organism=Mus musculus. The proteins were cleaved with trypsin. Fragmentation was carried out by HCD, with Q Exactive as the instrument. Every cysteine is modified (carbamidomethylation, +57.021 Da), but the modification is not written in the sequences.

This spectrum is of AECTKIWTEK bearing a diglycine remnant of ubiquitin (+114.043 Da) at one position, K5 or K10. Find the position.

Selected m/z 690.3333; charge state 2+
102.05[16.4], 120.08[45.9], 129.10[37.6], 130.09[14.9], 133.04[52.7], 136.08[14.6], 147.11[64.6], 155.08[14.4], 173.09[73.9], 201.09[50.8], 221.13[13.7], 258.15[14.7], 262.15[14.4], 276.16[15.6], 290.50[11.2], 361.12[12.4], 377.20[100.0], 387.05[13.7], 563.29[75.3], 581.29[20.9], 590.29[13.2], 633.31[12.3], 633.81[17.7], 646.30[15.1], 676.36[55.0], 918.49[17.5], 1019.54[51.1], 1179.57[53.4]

Answer: K5 (AECTK(gg)IWTEK). ion(s): y1 at 147.11, y3 at 377.20 and y4 at 563.29 | fits: K5 | does not fit: K10.

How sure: near certain, 99%
Annotation: 102.05 [immonium E] | 129.10 [y1-H2O] | 130.09 [y1-NH3] | 133.04 [immonium C(cam)] | 147.11 [y1] | 173.09 [a2] | 201.09 [b2] | 258.15 [y2-H2O] | 276.16 [y2] | 361.12 [b3] | 377.20 [y3] | 563.29 [y4] | 581.29 [y8-H2O^2] | 590.29 [y8^2] | 646.30 [y9-NH3^2] | 676.36 [y5] | 1019.54 [y7] | 1179.57 [y8]